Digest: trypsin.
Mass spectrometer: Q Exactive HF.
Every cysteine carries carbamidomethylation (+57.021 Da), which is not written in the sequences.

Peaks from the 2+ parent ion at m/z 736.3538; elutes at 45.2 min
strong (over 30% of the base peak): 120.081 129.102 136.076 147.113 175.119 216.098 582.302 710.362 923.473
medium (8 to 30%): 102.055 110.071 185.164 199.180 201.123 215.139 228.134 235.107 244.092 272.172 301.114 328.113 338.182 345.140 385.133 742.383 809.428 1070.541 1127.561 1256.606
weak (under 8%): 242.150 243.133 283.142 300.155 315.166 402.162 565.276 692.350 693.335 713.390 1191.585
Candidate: TNEGFNVQPFYR
Probability: 99%
PTMs: none
Chemical formula: C67H94N18O20
Theoretical neutral mass: 1470.6892 Da
Intensity explained: 67%
Cleavages seen: 9 of 11
Fragment assignments: 175.119: y1; 338.182: y2; 582.302: y4; 710.362: y5; 809.428: y6; 923.473: y7; 1070.541: y8; 1127.561: y9; 1256.606: y10; 216.098: b2; 345.140: b3; 402.162: b4; 565.276: y4-17; 693.335: y5-17; 328.113: b3-17; 385.133: b4-17; 228.134: internal VQ; 244.092: internal NE; 301.114: internal NEG; 102.055: immonium E; 120.081: immonium F; 136.076: immonium Y